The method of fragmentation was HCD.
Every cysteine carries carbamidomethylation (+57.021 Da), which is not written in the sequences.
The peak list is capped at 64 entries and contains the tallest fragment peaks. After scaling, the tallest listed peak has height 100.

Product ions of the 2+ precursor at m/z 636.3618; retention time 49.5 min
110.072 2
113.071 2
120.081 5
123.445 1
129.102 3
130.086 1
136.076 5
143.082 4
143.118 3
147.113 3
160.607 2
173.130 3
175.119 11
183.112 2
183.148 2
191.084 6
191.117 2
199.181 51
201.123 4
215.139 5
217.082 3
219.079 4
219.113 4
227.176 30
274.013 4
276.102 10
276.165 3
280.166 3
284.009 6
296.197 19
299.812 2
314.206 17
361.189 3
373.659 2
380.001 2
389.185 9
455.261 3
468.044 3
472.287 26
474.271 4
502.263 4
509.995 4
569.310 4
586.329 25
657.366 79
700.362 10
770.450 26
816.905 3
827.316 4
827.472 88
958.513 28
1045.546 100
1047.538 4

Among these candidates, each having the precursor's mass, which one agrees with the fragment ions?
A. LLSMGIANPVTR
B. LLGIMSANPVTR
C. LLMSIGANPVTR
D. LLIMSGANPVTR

Answer: A

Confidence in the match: high, 99%
Assignments:
mz,ion
173.130,LS-CO internal
175.119,y1
183.112,LS-H2O internal
191.084,SM-CO internal
199.181,a2
201.123,LS internal
219.079,SM internal
227.176,b2
276.102,SMG internal
276.165,y2
296.197,b3-H2O
314.206,b3
389.185,LSMG internal
455.261,y4-NH3
472.287,y4
474.271,a5
502.263,b5
586.329,y5
657.366,y6
770.450,y7
827.472,y8
958.513,y9
1045.546,y10